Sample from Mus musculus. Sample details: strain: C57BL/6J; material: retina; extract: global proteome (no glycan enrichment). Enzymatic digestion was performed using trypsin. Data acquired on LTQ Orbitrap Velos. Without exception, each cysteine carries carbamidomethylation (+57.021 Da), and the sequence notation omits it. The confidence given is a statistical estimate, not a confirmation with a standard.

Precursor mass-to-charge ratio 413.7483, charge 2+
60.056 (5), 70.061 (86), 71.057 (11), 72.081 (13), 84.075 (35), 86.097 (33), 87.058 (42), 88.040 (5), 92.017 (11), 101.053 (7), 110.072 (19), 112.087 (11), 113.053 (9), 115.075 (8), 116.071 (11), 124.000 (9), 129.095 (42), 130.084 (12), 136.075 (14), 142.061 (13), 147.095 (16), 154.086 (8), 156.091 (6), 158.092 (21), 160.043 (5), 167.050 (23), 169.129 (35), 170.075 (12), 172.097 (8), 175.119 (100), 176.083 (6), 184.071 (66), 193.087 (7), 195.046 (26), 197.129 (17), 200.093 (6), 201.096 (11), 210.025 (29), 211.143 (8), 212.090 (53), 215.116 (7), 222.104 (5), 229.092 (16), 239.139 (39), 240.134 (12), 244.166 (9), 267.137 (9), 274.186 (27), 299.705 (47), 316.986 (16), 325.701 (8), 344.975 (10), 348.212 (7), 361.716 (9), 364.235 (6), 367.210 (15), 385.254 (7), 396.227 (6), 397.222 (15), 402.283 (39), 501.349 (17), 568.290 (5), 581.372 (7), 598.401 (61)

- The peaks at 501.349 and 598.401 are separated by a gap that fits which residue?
  Taking the difference yields 97.052, in agreement with proline (P), residue mass 97.053.

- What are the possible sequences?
  1. NNPVKVR	0.99

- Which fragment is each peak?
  {"175.119": "y1 +R", "274.186": "y2 +V", "402.283": "y3 +K", "501.349": "y4 +V", "598.401": "y5 +P", "299.705": "y5^2+", "229.092": "b2 +NN", "158.092": "y1-NH3", "385.254": "y3-NH3", "581.372": "y5-NH3", "348.212": "y6-NH3^2+", "201.096": "a2", "72.081": "immonium V", "112.087": "immonium R-NH3"}

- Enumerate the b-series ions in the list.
  b2.

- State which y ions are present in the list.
  y1, y2, y3, y4 and y5.

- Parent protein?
  Alpha-crystallin A chain (Cryaa, P24622), residues 82 to 88.